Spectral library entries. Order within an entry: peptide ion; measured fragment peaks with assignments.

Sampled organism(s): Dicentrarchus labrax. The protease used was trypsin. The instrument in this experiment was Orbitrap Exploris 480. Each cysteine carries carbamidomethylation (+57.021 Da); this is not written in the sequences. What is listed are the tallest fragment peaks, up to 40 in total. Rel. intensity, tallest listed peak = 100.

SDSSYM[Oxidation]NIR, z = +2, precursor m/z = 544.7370
129.065: 5%
129.102: 18%
131.081: 13%
136.076: 30% (imm(Y))
147.077: 11%
147.114: 5%
157.061: 74%
175.071: 76% (a2)
175.119: 41% (y1)
203.066: 100% (b2)
223.108: 8%
244.092: 6%
272.087: 21% (b3-H2O)
288.202: 11% (y2)
290.097: 14% (b3)
313.114: 5%
317.218: 7%
320.123: 6%
324.678: 5% (y5-CH4SO^2+)
331.125: 8%
341.109: 9%
356.676: 15% (y5^2+)
359.118: 9% (b4-H2O)
359.201: 10%
400.190: 8% (y6^2+)
402.246: 31% (y3)
425.700: 6%
434.700: 8% (y7-H2O^2+)
485.283: 29% (y4-CH4SO)
527.303: 6%
528.277: 5%
549.281: 49% (y4)
648.346: 47% (y5-CH4SO)
712.345: 59% (y5)
732.393: 6%
735.377: 41% (y6-CH4SO)
799.376: 45% (y6)
822.410: 61% (y7-CH4SO)
850.397: 5%
886.408: 53% (y7)
Assignment confidence: very high